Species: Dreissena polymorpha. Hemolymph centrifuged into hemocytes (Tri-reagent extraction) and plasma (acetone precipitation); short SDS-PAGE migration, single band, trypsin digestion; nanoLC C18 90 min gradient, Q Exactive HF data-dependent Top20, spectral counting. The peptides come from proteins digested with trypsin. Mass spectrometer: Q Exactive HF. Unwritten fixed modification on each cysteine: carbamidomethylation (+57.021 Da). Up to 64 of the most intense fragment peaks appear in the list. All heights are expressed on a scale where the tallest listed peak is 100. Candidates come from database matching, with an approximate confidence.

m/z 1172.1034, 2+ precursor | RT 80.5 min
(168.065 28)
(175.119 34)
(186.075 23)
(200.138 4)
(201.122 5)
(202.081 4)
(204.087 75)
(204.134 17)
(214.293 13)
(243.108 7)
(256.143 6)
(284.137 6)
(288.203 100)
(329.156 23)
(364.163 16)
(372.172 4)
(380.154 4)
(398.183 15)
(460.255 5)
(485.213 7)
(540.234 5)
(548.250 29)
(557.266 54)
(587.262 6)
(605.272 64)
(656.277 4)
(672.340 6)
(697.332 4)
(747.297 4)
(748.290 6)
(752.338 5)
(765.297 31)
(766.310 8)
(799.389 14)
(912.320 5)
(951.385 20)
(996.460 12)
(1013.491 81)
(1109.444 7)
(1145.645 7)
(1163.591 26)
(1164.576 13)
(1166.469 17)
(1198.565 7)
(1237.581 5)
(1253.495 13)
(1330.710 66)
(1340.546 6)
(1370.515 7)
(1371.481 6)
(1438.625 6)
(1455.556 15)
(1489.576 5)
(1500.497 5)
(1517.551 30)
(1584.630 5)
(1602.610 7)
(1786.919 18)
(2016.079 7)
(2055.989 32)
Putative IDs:
#1 RGDLDLEVDGQPLSLQGFDLR (high)
Modified residues: none
Monoisotopic mass: 2342.1866 Da
Share of listed intensity explained: 46%
Backbone bonds with an ion: 7 of 20
Source protein: Sushi, von Willebrand factor type A, EGF and pentraxin domain-containing protein 1 (DPMN_082572, A0A9D3Y9H7)
Protein positions: 501-521
Organism: Dreissena polymorpha
Measured neutral mass: 2342.192 Da
Ions assigned: 175.12 -> y1 +R; 288.20 -> y2 +L; 1145.65 -> y10; 1330.71 -> y12 +GQ; 1786.92 -> y16; 329.16 -> b3 +RGD; 557.27 -> b5 +LD; 799.39 -> b7 +LE; 1013.49 -> b9 +VD; 1198.57 -> b11 +GQ; 2055.99 -> b19; 540.23 -> b5-17; 996.46 -> b9-17; 1163.59 -> parent-17^2; 201.12 -> int(LS)